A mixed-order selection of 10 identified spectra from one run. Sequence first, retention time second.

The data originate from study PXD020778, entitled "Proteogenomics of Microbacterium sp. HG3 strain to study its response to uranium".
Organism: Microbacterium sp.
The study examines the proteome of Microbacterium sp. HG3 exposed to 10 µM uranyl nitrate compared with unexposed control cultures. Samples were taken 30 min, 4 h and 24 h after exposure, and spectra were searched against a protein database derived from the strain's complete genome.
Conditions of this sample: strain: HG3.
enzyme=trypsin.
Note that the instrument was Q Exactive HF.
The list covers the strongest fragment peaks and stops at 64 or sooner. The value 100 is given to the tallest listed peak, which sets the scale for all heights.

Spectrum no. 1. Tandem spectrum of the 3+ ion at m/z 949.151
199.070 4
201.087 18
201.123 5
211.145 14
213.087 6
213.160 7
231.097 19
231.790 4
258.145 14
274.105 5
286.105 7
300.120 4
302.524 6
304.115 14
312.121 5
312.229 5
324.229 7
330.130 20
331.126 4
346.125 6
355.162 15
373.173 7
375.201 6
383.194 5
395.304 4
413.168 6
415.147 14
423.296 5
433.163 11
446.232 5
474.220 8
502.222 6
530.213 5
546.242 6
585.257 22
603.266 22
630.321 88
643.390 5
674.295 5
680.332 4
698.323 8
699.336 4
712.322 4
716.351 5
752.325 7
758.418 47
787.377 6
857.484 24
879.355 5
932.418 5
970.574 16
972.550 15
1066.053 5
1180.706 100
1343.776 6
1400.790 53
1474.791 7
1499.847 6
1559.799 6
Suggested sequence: GLSDTEIAEEAETVGYPLLVKPSAGGGGK [99%]
Fragment matches:
* 201.087 = internal-AE
* 201.123 = internal-LS
* 211.145 = internal-PL
* 213.087 = internal-TE-H2O
* 213.160 = internal-LV
* 231.097 = internal-TE
* 258.145 = b3
* 286.105 = internal-SDT-H2O
* 304.115 = internal-SDT
* 312.121 = internal-AEE-H2O
* 324.229 = internal-PLL
* 330.130 = internal-AEE
* 346.125 = internal-DTE
* 355.162 = b4-H2O
* 373.173 = b4
* 375.201 = y5
* 423.296 = internal-PLLV
* 446.232 = y6
* 474.220 = b5
* 585.257 = b6-H2O
* 603.266 = b6
* 630.321 = y8
* 698.323 = b7-H2O
* 716.351 = b7
* 758.418 = y9
* 787.377 = b8
* 857.484 = y10
* 970.574 = y11
* 1180.706 = y13
* 1343.776 = y14
* 1400.790 = y15
* 1499.847 = y16
Retention time: 92.1 min

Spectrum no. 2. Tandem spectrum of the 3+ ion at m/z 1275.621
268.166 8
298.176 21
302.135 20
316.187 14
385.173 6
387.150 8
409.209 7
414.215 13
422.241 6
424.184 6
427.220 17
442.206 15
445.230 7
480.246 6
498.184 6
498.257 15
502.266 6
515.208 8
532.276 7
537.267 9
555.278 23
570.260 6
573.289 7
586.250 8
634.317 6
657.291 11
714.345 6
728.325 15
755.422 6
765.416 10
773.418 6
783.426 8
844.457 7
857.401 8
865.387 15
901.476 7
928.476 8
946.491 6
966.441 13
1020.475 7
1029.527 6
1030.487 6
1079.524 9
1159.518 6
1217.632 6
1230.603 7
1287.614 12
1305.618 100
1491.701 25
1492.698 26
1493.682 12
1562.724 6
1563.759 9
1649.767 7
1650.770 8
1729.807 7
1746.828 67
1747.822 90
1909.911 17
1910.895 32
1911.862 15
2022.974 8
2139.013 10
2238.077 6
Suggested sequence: TLTEAGPLYTGLAQGDVDIYPSAWPELTHASYMEK [99%]
Fragment matches:
* 268.166 = internal-GPL
* 298.176 = b3-H2O
* 302.135 = internal-TEA
* 316.187 = b3
* 387.150 = internal-GDVD
* 427.220 = b4-H2O
* 442.206 = internal-PSAW
* 445.230 = b4
* 498.257 = b5-H2O
* 532.276 = internal-PLYTG
* 555.278 = b6-H2O
* 570.260 = y4
* 573.289 = b6
* 657.291 = y5
* 728.325 = y6
* 765.416 = b8-H2O
* 783.426 = b8
* 865.387 = y7
* 928.476 = b9-H2O
* 946.491 = b9
* 966.441 = y8
* 1029.527 = b10-H2O
* 1079.524 = y9
* 1217.632 = b12
* 1287.614 = y11-H2O
* 1305.618 = y11
* 1491.701 = y12
* 1492.698 = y12 iso1
* 1562.724 = y13
* 1649.767 = y14
* 1650.770 = y14 iso1
* 1729.807 = y15-NH3
* 1746.828 = y15
* 1747.822 = y15 iso1
* 1909.911 = y16
* 2022.974 = y17
Retention time: 106.8 min

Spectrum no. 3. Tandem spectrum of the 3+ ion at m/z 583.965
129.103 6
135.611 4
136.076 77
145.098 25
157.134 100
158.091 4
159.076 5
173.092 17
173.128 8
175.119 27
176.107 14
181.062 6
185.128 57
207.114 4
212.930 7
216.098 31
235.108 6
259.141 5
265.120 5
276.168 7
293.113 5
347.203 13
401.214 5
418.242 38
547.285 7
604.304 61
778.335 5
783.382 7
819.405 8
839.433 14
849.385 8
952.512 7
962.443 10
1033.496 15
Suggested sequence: IAYEAREEALGEAATR [99%]
Fragment matches:
* 136.076 = immonium Y
* 145.098 = internal-AT-CO
* 157.134 = a2
* 158.091 = y1-NH3
* 173.092 = internal-AT
* 175.119 = y1
* 185.128 = b2
* 207.114 = internal-AY-CO
* 235.108 = internal-AY
* 259.141 = y2-NH3
* 265.120 = internal-YE-CO
* 276.168 = y2
* 293.113 = internal-YE
* 347.203 = y3
* 401.214 = y4-NH3
* 418.242 = y4
* 547.285 = y5
* 604.304 = y6
* 783.382 = y14 2+
* 1033.496 = b9
Retention time: 34.0 min

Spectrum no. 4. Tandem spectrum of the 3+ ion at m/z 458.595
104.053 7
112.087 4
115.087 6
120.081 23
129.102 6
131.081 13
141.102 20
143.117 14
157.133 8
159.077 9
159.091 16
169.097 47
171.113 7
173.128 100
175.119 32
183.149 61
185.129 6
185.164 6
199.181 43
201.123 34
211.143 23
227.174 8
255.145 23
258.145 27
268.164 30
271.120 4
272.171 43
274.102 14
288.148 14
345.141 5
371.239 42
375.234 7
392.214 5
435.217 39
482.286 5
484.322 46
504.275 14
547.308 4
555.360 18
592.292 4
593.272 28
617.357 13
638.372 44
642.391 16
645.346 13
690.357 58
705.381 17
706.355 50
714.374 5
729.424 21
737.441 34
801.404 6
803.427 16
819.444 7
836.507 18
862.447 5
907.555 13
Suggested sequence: MRFPLSSAIVPR [99%]
Fragment matches:
* 104.053 = immonium M
* 112.087 = immonium R-NH3
* 120.081 = immonium F
* 175.119 = y1
* 255.145 = y2-NH3
* 271.120 = b2-NH3
* 272.171 = y2
* 288.148 = b2
* 371.239 = y3
* 435.217 = b3
* 484.322 = y4
* 555.360 = y5
* 617.357 = a5
* 642.391 = y6
* 645.346 = b5
* 714.374 = b6-H2O
* 729.424 = y7
* 801.404 = b7-H2O
Further peaks fit a co-eluting peptide: SLGLPAVVGVVHAR (3+), giving b2 201.123, b3 258.145, y6 638.372, y7 737.441, y8 836.507
Retention time: 63.2 min

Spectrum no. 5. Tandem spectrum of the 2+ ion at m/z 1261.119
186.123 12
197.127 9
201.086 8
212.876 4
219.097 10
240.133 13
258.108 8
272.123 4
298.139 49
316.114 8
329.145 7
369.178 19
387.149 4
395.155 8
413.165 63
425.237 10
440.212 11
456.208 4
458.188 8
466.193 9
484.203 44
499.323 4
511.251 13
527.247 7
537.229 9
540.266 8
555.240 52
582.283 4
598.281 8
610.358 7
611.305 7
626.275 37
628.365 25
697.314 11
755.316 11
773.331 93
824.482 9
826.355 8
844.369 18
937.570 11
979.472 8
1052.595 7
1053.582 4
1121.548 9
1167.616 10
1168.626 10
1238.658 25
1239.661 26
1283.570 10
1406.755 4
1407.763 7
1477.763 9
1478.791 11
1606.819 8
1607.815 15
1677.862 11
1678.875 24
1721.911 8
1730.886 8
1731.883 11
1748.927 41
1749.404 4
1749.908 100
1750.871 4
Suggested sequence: GKLSLEPVLDDAPAAEAAPAEDAAAE [99%]
Fragment matches:
* 186.123 = b2
* 201.086 = y2-H2O
* 219.097 = y2
* 240.133 = internal-APA
* 258.108 = internal-DAA
* 272.123 = y3-H2O
* 298.139 = internal-PAE
* 316.114 = internal-AED
* 329.145 = internal-DAAA
* 369.178 = internal-PAAE
* 387.149 = internal-AEDA
* 413.165 = internal-PAED
* 425.237 = internal-PVLD
* 440.212 = internal-PAAEA
* 458.188 = y5-H2O
* 484.203 = internal-PAEDA
* 499.323 = b5
* 511.251 = internal-PAAEAA
* 540.266 = internal-PVLDD
* 555.240 = internal-PAEDAA
* 610.358 = b6-H2O
* 611.305 = internal-PVLDDA
* 628.365 = b6
* 755.316 = y8-H2O
* 773.331 = y8
* 824.482 = b8
* 826.355 = y9-H2O
* 844.369 = y9
* 937.570 = b9
* 1052.595 = b10
* 1167.616 = b11
* 1168.626 = b11 iso1
* 1238.658 = b12
* 1239.661 = b12 iso1
* 1283.570 = y14
* 1406.755 = b14
* 1407.763 = b14 iso1
* 1606.819 = b16
* 1607.815 = b16 iso1
* 1677.862 = b17
* 1730.886 = b18-H2O
* 1731.883 = b18-NH3
Retention time: 79.2 min

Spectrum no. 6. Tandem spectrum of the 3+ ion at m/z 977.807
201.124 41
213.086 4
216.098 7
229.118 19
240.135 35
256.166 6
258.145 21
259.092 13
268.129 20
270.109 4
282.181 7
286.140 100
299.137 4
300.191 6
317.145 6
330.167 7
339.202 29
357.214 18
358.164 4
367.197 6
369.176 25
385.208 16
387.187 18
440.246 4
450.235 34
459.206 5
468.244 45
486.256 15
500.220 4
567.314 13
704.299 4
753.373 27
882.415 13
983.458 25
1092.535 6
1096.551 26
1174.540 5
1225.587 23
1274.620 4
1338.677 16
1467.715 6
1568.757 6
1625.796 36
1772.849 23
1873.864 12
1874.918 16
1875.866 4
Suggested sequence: EGVVTVEESQTFGTELELTEGMRFDK [99%]
Fragment matches:
* 201.124 = internal-VT
* 216.098 = internal-SQ
* 229.118 = internal-VE
* 256.166 = internal-GVV
* 258.145 = a3
* 259.092 = internal-EE
* 268.129 = b3-H2O
* 282.181 = internal-VVT-H2O
* 286.140 = b3
* 299.137 = internal-SQT-H2O
* 300.191 = internal-VVT
* 317.145 = internal-SQT
* 330.167 = internal-TVE
* 357.214 = a4
* 358.164 = internal-VEE
* 367.197 = b4-H2O
* 385.208 = b4
* 459.206 = internal-TVEE
* 468.244 = b5-H2O
* 486.256 = b5
* 567.314 = b6-H2O
* 753.373 = y6
* 882.415 = y7
* 983.458 = y8
* 1096.551 = y9
* 1225.587 = y10
* 1338.677 = y11
* 1467.715 = y12
* 1568.757 = y13
* 1625.796 = y14
* 1772.849 = y15
Retention time: 94.2 min

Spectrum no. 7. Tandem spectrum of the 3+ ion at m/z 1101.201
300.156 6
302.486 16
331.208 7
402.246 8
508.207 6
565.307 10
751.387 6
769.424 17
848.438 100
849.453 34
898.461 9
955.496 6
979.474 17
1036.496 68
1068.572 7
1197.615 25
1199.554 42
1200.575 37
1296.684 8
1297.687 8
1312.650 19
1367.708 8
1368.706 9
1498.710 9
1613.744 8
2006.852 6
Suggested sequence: GLRDDLVEGLEVAGTYDGELYGMPWYAGVR [99%]
Fragment matches:
* 300.156 = internal-EGL
* 331.208 = y3
* 402.246 = y4
* 565.307 = y5
* 751.387 = y6
* 769.424 = b7
* 848.438 = y7
* 898.461 = b8
* 955.496 = b9
* 979.474 = y8
* 1036.496 = y9
* 1068.572 = b10
* 1197.615 = b11
* 1199.554 = y10
* 1296.684 = b12
* 1297.687 = b12 iso1
* 1312.650 = y11
* 1367.708 = b13
* 1368.706 = b13 iso1
* 1498.710 = y13
* 1613.744 = y14
Retention time: 127.8 min

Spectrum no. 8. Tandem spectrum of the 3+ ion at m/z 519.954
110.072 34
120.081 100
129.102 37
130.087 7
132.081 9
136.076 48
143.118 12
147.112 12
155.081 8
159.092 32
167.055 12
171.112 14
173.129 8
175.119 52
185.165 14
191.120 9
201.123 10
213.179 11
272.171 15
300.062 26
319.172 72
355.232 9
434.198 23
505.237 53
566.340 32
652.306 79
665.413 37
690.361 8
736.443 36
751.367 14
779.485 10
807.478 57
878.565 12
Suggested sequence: RPLAGAVAAVFADGSR [99%]
Fragment matches:
* 120.081 = immonium F
* 143.118 = internal-AV-CO
* 171.112 = internal-AV
* 175.119 = y1
* 319.172 = y3
* 434.198 = y4
* 505.237 = y5
* 566.340 = b6
* 652.306 = y6
* 665.413 = b7
* 736.443 = b8
* 751.367 = y7
* 779.485 = a9
* 807.478 = b9
Retention time: 60.4 min

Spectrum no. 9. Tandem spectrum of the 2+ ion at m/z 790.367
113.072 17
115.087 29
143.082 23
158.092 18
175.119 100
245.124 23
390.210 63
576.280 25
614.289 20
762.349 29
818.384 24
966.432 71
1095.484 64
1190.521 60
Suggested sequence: AAADREGFWGEQSR [99%]
Fragment matches:
* 115.087 = a2
* 143.082 = b2
* 158.092 = y1-NH3
* 175.119 = y1
* 245.124 = y2-NH3
* 390.210 = y3
* 576.280 = y5
* 614.289 = b6
* 762.349 = y6
* 818.384 = b8
* 966.432 = y8
* 1095.484 = y9
* 1190.521 = b11
Retention time: 30.3 min

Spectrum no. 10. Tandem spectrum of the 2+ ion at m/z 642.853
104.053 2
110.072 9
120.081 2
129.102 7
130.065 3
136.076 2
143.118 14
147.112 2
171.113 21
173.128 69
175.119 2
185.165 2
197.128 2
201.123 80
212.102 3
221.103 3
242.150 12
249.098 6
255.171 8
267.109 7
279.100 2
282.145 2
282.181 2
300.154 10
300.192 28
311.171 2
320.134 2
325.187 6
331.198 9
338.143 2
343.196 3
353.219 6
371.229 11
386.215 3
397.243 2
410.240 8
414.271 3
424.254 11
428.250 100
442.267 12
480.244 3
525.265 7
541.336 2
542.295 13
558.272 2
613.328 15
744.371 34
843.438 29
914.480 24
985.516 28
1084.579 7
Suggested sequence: SLVAAVMANPPSK [99%]
Fragment matches:
* 104.053 = immonium M
* 129.102 = y1-H2O
* 143.118 = internal-VA-CO
* 147.112 = y1
* 171.113 = internal-VA
* 173.128 = a2
* 201.123 = b2
* 212.102 = internal-NP
* 242.150 = internal-VAA
* 282.145 = internal-PPS
* 282.181 = b3-H2O
* 300.192 = b3
* 331.198 = y3
* 353.219 = b4-H2O
* 371.229 = b4
* 410.240 = y4-H2O
* 414.271 = a5
* 424.254 = b5-H2O
* 428.250 = y4
* 442.267 = b5
* 525.265 = y5-NH3
* 541.336 = b6
* 542.295 = y5
* 613.328 = y6
* 744.371 = y7
* 843.438 = y8
* 914.480 = y9
* 985.516 = y10
* 1084.579 = y11
Retention time: 53.6 min